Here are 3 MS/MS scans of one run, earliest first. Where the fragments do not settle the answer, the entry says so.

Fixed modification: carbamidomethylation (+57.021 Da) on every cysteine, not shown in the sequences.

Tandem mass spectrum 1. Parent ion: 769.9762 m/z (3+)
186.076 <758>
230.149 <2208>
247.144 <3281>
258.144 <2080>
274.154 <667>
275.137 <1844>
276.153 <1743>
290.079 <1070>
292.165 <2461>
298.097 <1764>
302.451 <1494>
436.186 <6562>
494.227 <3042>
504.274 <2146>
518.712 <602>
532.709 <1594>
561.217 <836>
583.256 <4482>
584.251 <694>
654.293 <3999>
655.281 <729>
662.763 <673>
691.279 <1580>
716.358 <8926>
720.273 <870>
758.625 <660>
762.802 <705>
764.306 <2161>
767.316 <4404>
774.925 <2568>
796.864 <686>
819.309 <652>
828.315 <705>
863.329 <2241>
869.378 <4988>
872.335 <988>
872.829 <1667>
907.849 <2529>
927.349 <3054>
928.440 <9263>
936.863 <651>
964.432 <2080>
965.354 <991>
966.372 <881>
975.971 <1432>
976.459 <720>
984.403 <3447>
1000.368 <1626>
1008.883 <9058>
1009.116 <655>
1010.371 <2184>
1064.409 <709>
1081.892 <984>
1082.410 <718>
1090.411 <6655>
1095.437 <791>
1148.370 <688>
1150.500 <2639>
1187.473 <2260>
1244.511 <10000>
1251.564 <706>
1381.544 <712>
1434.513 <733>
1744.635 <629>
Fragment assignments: none made
Likeliest peptide: no confident match

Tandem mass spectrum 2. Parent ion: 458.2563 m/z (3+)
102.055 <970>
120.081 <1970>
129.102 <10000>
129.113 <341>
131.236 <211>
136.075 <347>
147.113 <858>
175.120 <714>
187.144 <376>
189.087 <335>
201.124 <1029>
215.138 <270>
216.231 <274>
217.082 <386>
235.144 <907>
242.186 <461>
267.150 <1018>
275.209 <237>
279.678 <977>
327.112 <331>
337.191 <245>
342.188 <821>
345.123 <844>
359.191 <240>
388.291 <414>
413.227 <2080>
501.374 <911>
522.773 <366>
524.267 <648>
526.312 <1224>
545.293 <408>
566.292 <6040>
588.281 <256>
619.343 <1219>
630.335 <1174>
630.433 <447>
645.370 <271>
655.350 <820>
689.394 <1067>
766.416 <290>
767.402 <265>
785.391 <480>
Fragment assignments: 102.055 is imm E; 129.113 is imm R; 175.120 is y1+; 242.186 is b2+; 279.678 is y4++; 337.191 is y5++; 342.188 is b6-NH3++; 522.773 is y8++; 566.292 is y9++; 630.335 is y10++; 785.391 is y6-NH3+
Likeliest peptide: LKSELEDNIRR
Est. probability: 95%
Formula: C57H101N19O20
Precursor error: +0.0 ppm

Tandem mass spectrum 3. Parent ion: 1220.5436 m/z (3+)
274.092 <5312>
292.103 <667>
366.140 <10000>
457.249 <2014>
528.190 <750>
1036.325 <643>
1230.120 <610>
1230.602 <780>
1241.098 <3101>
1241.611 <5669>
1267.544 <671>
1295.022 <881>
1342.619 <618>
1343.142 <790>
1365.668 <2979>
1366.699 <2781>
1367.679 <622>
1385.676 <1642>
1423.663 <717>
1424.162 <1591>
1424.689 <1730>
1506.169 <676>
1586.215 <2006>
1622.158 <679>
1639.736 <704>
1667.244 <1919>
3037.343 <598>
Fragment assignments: none made
Likeliest peptide: no reliable match

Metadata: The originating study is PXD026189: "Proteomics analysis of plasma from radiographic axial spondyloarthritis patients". Origin (species): Homo sapiens. Plasma proteomics of biologic-naive axial spondyloarthritis patients before and during treatment with the TNF inhibitor adalimumab, sampled at baseline, day 3-5, week 2 and week 14. Patients were classified as responders or non-responders by ASAS20 at week 14 to find markers of treatment effect and response. Conditions of this sample: material: depleted plasma; time: baseline; treatment: none (pre-treatment); clinical group: axial spondyloarthritis, non-responder. Proteins were subjected to digestion with trypsin. Instrument | Q Exactive HF.